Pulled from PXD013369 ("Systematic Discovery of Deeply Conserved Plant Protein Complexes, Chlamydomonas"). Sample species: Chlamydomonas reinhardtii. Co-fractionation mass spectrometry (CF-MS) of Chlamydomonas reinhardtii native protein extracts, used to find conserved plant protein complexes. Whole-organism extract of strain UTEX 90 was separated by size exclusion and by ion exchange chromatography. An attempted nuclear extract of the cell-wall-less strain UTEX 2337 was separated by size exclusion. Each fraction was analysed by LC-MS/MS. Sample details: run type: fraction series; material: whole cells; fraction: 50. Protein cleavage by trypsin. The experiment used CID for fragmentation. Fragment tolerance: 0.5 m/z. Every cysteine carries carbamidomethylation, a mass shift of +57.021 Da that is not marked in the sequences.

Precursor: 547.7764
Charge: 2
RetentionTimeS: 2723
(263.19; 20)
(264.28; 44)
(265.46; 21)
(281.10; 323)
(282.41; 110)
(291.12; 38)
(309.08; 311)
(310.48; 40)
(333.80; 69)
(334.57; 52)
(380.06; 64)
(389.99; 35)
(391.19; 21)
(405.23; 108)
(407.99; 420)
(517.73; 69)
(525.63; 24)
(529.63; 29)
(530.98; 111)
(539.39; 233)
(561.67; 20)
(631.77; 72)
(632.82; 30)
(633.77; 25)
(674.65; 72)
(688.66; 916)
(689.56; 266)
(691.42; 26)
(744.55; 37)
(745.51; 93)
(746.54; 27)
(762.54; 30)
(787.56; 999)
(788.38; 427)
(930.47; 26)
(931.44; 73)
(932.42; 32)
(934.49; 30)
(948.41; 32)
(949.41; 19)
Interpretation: CFVGNLAWK
Probability correct: 0.99
PTMs: only the fixed ones
Formula: C51H75N13O12S
Theoretical neutral mass: 1093.5379 Da
Precursor mass error: +0.3 ppm
Explained intensity: 57%
Backbone bonds with an ion: 6 of 8
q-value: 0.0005
Species: Chlamydomonas reinhardtii
Neutral mass: 1093.538 Da
Order not shown by the fragments: C1-F2, W8-K9
Annotated peaks: 517.73 is y4, 561.67 is b5-17, 631.77 is y5, 632.82 is y5+i, 674.65 is b6-17, 688.66 is y6, 689.56 is y6+i, 691.42 is b6, 744.55 is b7-18, 745.51 is b7-17, 746.54 is b7-17+i, 762.54 is b7, 787.56 is y7, 788.38 is y7+i